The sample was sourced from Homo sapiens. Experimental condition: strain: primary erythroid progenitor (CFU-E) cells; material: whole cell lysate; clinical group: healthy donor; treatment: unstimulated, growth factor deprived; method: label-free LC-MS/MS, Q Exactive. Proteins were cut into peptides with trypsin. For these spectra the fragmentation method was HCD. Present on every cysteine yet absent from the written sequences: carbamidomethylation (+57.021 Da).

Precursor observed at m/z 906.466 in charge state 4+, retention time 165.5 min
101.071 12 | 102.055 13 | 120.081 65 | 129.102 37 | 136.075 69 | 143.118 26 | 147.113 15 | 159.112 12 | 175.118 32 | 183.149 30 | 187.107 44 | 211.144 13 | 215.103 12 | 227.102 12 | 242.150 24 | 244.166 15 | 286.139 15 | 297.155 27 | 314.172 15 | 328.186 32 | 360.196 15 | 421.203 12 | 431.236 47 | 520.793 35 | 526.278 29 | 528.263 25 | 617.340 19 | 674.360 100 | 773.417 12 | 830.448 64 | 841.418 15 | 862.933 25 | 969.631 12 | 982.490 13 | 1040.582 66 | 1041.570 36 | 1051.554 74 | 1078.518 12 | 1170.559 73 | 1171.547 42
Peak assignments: 101.071 = imm. Q; 102.055 = imm. E; 136.075 = imm. Y; 143.118 = a2; 159.112 = int. SV-CO; 175.118 = y1; 183.149 = int. PL-CO; 187.107 = int. SV; 211.144 = int. PL; 227.102 = int. EP; 242.150 = int. LQ; 286.139 = b3; 297.155 = int. PAQ; 360.196 = y4; 431.236 = y5; 520.793 = y12²⁺; 617.340 = y7; 674.360 = y8; 773.417 = y9; 830.448 = y10; 982.490 = b9; 1040.582 = y12
Peptide: GLDYYTGVIYEAVLLQTPAQAGEEPLGVGSVAAGGR isolated at M+1
P(correct): 60%
Next best: GLDYYTGVIYEAVLLQ(+0.98)TPAQAGEEPLGVGSVAAGGR (15%); GLDYYTGVIYEAVLLQTPAQ(+0.98)AGEEPLGVGSVAAGGR (15%)
Protein match: Histidine--tRNA ligase, cytoplasmic (HARS1, P12081)
Position in protein: 327-362
Taxon: Homo sapiens